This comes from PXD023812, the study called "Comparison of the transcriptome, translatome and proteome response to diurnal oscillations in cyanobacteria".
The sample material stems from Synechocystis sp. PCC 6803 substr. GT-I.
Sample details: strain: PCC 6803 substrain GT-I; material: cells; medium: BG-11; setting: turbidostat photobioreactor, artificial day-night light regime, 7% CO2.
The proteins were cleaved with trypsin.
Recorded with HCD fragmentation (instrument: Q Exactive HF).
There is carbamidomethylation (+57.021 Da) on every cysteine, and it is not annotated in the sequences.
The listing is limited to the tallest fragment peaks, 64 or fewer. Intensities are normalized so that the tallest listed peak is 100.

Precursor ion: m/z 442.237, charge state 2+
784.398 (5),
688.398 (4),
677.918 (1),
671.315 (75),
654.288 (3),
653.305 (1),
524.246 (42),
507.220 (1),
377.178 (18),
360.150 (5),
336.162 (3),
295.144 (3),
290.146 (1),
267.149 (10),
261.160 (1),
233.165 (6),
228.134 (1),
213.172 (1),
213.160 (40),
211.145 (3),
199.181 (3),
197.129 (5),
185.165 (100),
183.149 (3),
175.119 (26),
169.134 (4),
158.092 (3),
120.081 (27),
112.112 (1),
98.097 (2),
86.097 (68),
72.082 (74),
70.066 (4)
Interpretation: VLFFSDR (0.99)
Modifications: none | Formula: C42H62N10O11 | Monoisotopic mass: 882.4600 Da | Explained intensity: 94% | Bonds covered: 6 of 6 | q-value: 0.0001
Ions assigned:
784.398 (5) (y(6)),
688.398 (4) (unknown),
677.918 (1) (unknown),
671.315 (75) (y(5)),
654.288 (3) (y(5)-NH3),
653.305 (1) (y(5)-H2O),
524.246 (42) (y(4)),
507.220 (1) (y(4)-NH3),
377.178 (18) (y(3)),
360.150 (5) (y(3)-NH3),
336.162 (3) (y(5)^2),
295.144 (3) (int FF),
290.146 (1) (y(2)),
267.149 (10) (int FF-CO),
261.160 (1) (int LF),
233.165 (6) (int LF-CO),
228.134 (1) (unknown),
213.172 (1) (unknown),
213.160 (40) (b(2)),
211.145 (3) (unknown),
199.181 (3) (unknown),
197.129 (5) (unknown),
185.165 (100) (a(2)),
183.149 (3) (unknown),
175.119 (26) (y(1)),
169.134 (4) (unknown),
158.092 (3) (y(1)-NH3),
120.081 (27) (immonium F),
112.112 (1) (unknown),
98.097 (2) (unknown),
86.097 (68) (immonium L/I),
72.082 (74) (immonium V),
70.066 (4) (unknown)